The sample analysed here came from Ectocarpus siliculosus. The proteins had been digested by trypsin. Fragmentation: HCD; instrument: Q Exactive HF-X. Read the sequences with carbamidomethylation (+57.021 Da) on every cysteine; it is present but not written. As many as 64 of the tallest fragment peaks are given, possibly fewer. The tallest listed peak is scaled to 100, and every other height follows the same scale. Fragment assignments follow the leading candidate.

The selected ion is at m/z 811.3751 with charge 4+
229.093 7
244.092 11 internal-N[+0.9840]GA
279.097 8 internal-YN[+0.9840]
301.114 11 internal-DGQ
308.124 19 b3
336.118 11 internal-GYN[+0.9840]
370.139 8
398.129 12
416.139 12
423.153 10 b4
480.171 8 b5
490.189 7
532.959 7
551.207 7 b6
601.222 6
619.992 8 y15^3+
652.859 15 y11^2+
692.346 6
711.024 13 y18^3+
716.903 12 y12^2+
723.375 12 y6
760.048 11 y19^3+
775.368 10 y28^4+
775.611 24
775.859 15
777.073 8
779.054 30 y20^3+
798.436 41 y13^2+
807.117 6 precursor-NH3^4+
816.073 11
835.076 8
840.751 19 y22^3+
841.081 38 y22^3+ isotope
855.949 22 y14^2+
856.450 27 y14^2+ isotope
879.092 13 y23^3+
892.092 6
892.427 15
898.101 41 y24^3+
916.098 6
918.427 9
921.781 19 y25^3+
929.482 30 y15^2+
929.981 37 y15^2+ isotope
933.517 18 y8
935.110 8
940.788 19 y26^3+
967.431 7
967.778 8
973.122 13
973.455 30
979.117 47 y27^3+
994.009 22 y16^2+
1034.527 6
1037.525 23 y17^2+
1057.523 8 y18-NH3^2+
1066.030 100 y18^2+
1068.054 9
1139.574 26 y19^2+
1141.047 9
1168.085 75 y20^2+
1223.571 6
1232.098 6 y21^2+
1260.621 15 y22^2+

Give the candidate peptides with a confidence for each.
SGYN[+0.9840]GAGDGQGFGSEFDYKNRTPLGTVYQR (98%)